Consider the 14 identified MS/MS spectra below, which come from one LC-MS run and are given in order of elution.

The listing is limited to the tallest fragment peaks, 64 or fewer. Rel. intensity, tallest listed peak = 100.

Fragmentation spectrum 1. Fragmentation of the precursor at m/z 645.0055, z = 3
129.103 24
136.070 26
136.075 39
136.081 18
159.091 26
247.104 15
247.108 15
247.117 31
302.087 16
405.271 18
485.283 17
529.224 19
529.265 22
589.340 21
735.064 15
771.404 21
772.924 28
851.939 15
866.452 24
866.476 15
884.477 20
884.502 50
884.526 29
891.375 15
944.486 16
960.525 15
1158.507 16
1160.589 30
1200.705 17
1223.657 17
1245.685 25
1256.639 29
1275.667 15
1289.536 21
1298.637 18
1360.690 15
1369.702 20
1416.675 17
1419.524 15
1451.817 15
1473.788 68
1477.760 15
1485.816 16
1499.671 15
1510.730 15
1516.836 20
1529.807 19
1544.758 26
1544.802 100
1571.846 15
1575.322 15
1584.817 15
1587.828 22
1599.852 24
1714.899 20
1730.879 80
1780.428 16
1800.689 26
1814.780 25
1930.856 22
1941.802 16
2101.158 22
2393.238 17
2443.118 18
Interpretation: KPTEKNLYADIEAAWLA - 0.90
Formula: C89H137N21O27
Calculated monoisotopic mass: 1931.9993 Da
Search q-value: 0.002
Order not shown by the fragments: K1-E4, K5-D10, I11-A13, L16-A17
Fragment matches:
136.075	Y immonium
159.091	W immonium
772.924	b14++
1160.589	b10
1256.639	b11-NH3
1473.788	b13
1477.760	y13
1544.802	b14
1730.879	b15

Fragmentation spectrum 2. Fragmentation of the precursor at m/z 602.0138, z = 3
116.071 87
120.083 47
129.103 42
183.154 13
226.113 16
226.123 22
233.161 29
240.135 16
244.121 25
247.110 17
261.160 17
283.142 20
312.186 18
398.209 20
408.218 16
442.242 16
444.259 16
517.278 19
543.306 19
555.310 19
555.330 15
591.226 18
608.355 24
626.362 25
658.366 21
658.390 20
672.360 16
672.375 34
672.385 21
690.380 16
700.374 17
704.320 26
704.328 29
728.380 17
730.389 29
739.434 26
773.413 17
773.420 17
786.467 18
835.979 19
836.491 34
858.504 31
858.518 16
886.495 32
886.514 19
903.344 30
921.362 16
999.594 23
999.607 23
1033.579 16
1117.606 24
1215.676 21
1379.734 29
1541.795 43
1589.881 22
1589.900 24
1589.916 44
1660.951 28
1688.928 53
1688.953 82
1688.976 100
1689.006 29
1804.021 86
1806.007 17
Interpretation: LPSEKAIFLFVDKTVP - 0.99
Formula: C87H138N18O23
Calculated monoisotopic mass: 1803.0182 Da
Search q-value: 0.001
Order not shown by the fragments: L1-K5, V11-T14
Fragment matches:
116.071	y1
120.083	F immonium
183.154	a2
555.310	b5
608.355	b6-H2O
626.362	b6
658.366	y6
672.360	b12-NH3++
739.434	b7
786.467	b14-H2O++
835.979	b15-H2O++
836.491	b15-NH3++
858.504	a8
886.495	b8
999.594	b9
1589.900	b14
1660.951	a15
1688.953	b15
1804.021	parent

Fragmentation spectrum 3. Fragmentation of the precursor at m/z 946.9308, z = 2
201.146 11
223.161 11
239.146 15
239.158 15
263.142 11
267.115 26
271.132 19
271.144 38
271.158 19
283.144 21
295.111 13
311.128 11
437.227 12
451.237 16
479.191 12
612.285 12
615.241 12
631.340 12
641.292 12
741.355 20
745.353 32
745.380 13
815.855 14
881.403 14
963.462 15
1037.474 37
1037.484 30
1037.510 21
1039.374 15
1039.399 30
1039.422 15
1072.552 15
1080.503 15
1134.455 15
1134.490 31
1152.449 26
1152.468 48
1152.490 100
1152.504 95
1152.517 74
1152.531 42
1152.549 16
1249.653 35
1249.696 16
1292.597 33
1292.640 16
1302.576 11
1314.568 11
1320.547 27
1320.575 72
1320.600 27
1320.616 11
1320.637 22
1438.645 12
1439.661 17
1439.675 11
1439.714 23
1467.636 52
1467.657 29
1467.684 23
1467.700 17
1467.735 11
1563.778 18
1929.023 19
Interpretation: ISWRSDYEDPAFYML - 0.99
Formula: C88H121N19O26S
Calculated monoisotopic mass: 1891.8451 Da
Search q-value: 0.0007
Order not shown by the fragments: I1-D6, Y7-E8, P10-A11
Fragment matches:
263.142	y2
741.355	y6
745.353	b6
815.855	b13++
881.403	b14++
1037.474	b8
1134.490	b9-H2O
1152.490	b9
1292.597	a11
1302.576	b11-H2O
1320.575	b11
1439.661	a12
1467.657	b12

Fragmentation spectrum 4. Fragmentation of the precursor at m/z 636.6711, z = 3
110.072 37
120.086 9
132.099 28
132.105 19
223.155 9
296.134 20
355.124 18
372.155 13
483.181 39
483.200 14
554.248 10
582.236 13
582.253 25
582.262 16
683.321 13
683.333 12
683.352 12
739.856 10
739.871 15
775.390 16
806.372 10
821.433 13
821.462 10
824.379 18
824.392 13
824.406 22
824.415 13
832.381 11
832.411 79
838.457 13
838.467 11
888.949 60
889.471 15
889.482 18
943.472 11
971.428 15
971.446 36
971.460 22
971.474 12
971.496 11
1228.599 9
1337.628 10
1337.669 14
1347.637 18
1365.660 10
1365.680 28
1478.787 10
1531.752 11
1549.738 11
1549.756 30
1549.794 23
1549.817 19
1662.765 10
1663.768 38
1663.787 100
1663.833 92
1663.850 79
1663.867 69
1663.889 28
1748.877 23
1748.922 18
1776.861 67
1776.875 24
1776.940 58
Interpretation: (pyro)-QNEQVKNFVASHIANIL - 0.99
Formula: C85H134N24O26
Calculated monoisotopic mass: 1906.9901 Da
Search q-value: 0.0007
Order not shown by the fragments: Q1-E3, K6-N7, A10-S11
Fragment matches:
110.072	H immonium
132.099	y1
296.134	int ASH
355.124	b3
372.155	int NEQ
483.181	b4
582.253	b5
683.333	b12++
739.871	b13++
775.390	b14++
806.372	b7-H2O
821.462	y8-NH3
824.392	b7
832.411	b15++
838.467	y8
888.949	b16++
943.472	a8
971.460	b8
1228.599	b11
1337.669	a12
1347.637	b12-H2O
1365.660	b12
1531.752	b14-H2O
1549.794	b14
1663.833	b15
1748.922	a16
1776.875	b16

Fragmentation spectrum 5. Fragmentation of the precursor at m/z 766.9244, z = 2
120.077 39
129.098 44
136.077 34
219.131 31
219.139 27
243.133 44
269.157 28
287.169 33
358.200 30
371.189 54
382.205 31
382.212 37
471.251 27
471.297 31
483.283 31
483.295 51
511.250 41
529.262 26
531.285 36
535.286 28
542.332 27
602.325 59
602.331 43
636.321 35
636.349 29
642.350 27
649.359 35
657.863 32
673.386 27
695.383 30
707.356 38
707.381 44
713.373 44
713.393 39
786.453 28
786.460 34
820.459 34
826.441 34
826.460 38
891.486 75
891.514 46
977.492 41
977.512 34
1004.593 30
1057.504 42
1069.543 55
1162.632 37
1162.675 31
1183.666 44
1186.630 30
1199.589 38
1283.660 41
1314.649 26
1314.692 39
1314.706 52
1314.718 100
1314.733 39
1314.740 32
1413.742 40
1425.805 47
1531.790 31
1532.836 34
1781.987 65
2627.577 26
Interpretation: GALESAIAIATGKMLS - 0.99
Formula: C66H117N17O22S
Calculated monoisotopic mass: 1531.8280 Da
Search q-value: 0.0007
Order not shown by the fragments: G1-E4, S5-A6, G12-K13, L15-S16
Fragment matches:
219.131	y2
269.157	int TGK-H2O
287.169	int TGK
371.189	b4
511.250	b6-H2O
529.262	b6
535.286	y5
636.349	y6
642.350	b7
649.359	b14-NH3++
657.863	b14++
695.383	b8-H2O
707.381	y7
713.373	b8
820.459	y8
826.460	b9
891.486	y9
1004.593	y10
1162.632	y12
1183.666	b13
1314.706	b14
1532.836	parent

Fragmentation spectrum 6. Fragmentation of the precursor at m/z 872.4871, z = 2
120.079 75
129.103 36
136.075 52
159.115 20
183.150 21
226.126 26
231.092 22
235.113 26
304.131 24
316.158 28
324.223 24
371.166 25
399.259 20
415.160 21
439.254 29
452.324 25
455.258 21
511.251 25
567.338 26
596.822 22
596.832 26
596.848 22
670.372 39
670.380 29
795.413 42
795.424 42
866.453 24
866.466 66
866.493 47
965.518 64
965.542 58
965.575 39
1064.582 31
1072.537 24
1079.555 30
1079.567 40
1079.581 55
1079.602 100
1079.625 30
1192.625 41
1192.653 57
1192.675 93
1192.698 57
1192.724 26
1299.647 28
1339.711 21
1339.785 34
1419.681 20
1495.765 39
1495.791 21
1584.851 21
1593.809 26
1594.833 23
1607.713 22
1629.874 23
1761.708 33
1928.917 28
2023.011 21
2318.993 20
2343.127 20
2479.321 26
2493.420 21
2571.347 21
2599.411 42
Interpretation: KPILDNNAVNLFSSVL - 0.99
Formula: C79H130N20O24
Calculated monoisotopic mass: 1742.9567 Da
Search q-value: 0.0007
Order not shown by the fragments: K1-L4, S13-L16
Fragment matches:
120.079	F immonium
324.223	int PIL
415.160	int DNNA
439.254	int PILD
452.324	b4
567.338	b5
596.832	b11++
670.372	b12++
795.424	b7
866.466	b8
965.542	b9
1079.581	b10
1192.675	b11
1339.711	b12
1495.791	b14-H2O
1594.833	b15-H2O

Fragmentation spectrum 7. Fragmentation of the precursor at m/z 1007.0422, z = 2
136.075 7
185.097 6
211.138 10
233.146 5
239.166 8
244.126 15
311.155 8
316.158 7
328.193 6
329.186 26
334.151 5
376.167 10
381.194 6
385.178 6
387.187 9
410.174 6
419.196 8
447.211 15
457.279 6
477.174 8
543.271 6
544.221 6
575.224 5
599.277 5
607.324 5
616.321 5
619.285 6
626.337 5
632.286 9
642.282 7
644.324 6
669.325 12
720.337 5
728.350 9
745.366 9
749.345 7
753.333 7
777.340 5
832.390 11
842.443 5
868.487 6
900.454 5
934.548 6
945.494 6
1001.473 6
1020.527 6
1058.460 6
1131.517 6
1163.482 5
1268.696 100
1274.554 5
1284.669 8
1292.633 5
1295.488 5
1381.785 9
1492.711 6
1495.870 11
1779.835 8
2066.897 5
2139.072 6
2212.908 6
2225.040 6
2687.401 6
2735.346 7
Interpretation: APFMANIPLLLYPQDGPR - 0.99
Formula: C94H145N23O24S
Calculated monoisotopic mass: 2012.0554 Da
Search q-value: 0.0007
Order not shown by the fragments: A1-F3, P13-D15, G16-R18
Fragment matches:
136.075	Y immonium
316.158	b3
329.186	y3
376.167	int PFM
447.211	b4
626.337	y11-NH3++
632.286	b6
669.325	y6
728.350	b7-NH3
745.366	b7
832.390	y7
842.443	b8
945.494	y8
1268.696	y11
1381.785	y12
1495.870	y13

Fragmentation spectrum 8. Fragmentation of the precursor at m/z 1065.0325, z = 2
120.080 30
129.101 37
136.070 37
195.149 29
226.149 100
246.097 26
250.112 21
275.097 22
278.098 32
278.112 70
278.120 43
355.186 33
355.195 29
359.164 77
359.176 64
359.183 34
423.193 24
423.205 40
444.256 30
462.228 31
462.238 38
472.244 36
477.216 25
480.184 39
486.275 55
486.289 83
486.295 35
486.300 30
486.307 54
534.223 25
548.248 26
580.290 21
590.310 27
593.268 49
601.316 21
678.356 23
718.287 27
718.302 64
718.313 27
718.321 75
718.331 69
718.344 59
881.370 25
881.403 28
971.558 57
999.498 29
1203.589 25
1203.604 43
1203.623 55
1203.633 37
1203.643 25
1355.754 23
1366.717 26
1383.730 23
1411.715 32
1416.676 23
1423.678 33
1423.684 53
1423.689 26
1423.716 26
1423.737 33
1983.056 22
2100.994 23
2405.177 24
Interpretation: AIYNMIGYPNFIMDPKEL - 0.90
Formula: C99H149N21O27S2
Calculated monoisotopic mass: 2128.0373 Da
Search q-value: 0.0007
Order not shown by the fragments: A1-N4, P9-M13, P15-E17
Fragment matches:
120.080	F immonium
462.238	b4
486.295	y4
593.268	b5
601.316	y5
999.498	b17++
1203.604	y10
1366.717	y11
1423.689	y12

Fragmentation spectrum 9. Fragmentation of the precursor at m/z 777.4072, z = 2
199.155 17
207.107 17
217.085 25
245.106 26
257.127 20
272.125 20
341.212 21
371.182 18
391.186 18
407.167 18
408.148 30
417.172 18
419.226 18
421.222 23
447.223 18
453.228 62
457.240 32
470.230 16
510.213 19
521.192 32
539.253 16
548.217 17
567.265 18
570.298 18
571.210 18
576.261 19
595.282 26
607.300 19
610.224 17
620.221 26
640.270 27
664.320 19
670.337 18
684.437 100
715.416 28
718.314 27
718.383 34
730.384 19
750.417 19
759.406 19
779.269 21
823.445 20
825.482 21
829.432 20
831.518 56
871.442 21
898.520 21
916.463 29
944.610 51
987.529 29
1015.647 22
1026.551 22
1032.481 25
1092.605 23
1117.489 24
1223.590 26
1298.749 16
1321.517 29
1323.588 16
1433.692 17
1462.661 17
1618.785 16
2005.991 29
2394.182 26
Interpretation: EDYMALFPSVRIL - 0.90
Formula: C72H112N16O20S
Calculated monoisotopic mass: 1552.7960 Da
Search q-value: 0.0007
Order not shown by the fragments: E1-Y3, P8-L13
Fragment matches:
217.085	a2
408.148	b3
610.224	b5
684.437	y6
831.518	y7
944.610	y8
1015.647	y9

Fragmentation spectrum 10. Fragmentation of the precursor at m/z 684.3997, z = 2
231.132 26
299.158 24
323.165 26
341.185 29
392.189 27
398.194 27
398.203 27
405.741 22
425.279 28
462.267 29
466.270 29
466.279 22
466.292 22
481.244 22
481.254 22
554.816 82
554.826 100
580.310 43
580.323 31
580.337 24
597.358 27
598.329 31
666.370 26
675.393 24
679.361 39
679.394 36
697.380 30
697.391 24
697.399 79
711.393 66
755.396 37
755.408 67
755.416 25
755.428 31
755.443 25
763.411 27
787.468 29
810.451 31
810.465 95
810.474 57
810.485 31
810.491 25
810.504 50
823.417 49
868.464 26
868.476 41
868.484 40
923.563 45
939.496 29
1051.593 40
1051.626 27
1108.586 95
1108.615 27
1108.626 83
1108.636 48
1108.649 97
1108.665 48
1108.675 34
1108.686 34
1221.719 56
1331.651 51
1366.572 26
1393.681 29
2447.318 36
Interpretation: VPGSVASVLLQGLAG - 0.99
Formula: C61H106N16O19
Calculated monoisotopic mass: 1366.7820 Da
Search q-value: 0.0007
Order not shown by the fragments: V1-S4, V5-S7, A14-G15
Fragment matches:
323.165	b4-H2O
341.185	b4
580.310	b7-H2O
598.329	b7
675.393	parent-H2O++
679.394	b8-H2O
697.391	b8
810.474	b9
923.563	b10
1051.626	b11
1108.636	b12
1221.719	b13

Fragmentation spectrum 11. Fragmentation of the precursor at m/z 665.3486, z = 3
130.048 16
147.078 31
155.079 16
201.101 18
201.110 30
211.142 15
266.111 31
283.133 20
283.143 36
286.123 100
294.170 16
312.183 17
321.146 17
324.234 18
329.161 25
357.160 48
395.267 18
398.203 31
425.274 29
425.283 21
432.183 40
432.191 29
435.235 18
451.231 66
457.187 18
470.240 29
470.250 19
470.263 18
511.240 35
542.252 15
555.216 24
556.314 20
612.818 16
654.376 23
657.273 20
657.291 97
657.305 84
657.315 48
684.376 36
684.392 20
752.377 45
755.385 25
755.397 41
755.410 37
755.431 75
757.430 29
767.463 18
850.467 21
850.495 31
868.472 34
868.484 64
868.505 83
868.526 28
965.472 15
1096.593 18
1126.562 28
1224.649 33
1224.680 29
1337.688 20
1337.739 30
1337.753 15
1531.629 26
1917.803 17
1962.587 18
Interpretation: TPLLMQALPMGALPQGPMQ - 0.99
Formula: C88H148N22O24S3
Calculated monoisotopic mass: 1993.0199 Da
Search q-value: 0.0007
Order not shown by the fragments: T1-L3, P9-M10, G11-A12, P14-Q15, G16-M18
Fragment matches:
130.048	y1-NH3
147.078	y1
283.143	int PQG
286.123	int PMG
312.183	b3
324.234	int PLL
357.160	y3-H2O
425.274	b4
432.191	y4
470.240	int PMGAL
511.240	int PQGPM
556.314	b5
657.305	y6
684.376	b6
755.410	b7
850.495	b8-H2O
868.505	b8
1096.593	b10
1126.562	y11
1224.649	b12
1337.739	b13

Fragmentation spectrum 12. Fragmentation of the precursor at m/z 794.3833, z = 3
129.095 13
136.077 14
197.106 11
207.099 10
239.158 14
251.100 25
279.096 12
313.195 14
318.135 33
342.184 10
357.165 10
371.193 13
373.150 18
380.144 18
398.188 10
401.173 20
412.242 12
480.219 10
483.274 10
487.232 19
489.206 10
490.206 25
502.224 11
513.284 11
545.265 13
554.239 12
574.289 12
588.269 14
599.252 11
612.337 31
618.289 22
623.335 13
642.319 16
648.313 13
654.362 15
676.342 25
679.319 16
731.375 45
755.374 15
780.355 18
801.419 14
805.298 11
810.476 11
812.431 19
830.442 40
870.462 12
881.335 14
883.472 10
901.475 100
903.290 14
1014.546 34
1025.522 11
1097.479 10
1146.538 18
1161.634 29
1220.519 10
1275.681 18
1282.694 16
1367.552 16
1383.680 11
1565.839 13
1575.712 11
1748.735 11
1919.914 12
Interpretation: DYTGEDVTPQNFLAVLRGDAEA - 0.99
Formula: C103H157N27O38
Calculated monoisotopic mass: 2380.1183 Da
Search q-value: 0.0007
Order not shown by the fragments: D1-Y2, G4-V7, P9-Q10, G18-E21
Fragment matches:
136.077	Y immonium
251.100	a2
279.096	b2
380.144	b3
401.173	int GEDV
487.232	int PQNF
618.289	y6
731.375	y7
801.419	y15++
812.431	y8-H2O
830.442	y8
881.335	b8
883.472	y9-H2O
901.475	y9
1014.546	y10
1146.538	b21++
1161.634	y11
1220.519	b11
1275.681	y12
1367.552	b12
1919.914	b17

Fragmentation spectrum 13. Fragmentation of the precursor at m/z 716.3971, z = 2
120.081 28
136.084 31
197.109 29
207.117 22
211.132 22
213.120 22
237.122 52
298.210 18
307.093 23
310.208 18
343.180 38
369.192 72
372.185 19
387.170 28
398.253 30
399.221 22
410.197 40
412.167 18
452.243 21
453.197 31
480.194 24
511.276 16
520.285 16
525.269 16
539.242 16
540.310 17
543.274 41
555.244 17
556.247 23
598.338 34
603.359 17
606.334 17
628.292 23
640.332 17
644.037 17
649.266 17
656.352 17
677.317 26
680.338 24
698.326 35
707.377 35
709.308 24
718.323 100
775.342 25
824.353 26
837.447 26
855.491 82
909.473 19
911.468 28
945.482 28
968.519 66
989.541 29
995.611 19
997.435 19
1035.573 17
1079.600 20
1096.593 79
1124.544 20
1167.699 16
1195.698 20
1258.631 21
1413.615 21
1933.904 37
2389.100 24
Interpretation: LGNLAASDLLAGVAF - 0.90
Formula: C65H106N16O20
Calculated monoisotopic mass: 1430.7769 Da
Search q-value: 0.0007
Order not shown by the fragments: L1-L4, S7-L9, A11-G12, A14-F15
Fragment matches:
120.081	F immonium
237.122	y2
298.210	int LLA
398.253	b4
452.243	b5-NH3
540.310	b6
707.377	parent-H2O++
837.447	b9-H2O
855.491	b9
945.482	y10-H2O
968.519	b10
1079.600	b12-NH3
1096.593	b12
1195.698	b13

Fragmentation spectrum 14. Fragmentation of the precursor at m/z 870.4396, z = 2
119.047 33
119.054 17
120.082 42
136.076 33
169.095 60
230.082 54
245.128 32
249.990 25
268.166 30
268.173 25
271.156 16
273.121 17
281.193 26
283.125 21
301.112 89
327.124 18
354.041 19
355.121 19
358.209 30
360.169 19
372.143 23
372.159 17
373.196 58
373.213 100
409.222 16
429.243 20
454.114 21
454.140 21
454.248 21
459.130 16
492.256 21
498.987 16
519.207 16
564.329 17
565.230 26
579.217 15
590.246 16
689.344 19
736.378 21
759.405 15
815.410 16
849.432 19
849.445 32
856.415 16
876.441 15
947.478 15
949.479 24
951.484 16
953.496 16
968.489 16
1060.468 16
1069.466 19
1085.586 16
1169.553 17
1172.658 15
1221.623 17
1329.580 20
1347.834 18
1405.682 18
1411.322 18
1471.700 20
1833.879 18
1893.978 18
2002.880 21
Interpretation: DNAAFPFLAYSGIPAVS - 0.90
Formula: C82H118N18O24
Calculated monoisotopic mass: 1738.8566 Da
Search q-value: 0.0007
Order not shown by the fragments: D1-N2, F5-L8, Y10-I13, P14-S17
Fragment matches:
120.082	F immonium
136.076	Y immonium
230.082	b2
268.173	int GIP
273.121	a3
301.112	b3
355.121	b4-NH3
372.159	b4
373.213	y4
876.441	b8
947.478	b9

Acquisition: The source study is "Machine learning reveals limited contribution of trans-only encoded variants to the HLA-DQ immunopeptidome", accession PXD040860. The sample under study is from Homo sapiens. Recorded for this sample: run type: fraction series; strain: IHW09013; material: HLA-homozygous B lymphoblastoid cells; medium: RPMI with 15% fetal bovine serum and sodium pyruvate; extract: HLA-DQ-bound peptides (SPVL3 antibody affinity eluate); fraction: RP-HPLC fraction 27. Peptides analyzed as is, no protease digest. The instrument was TripleTOF 5600.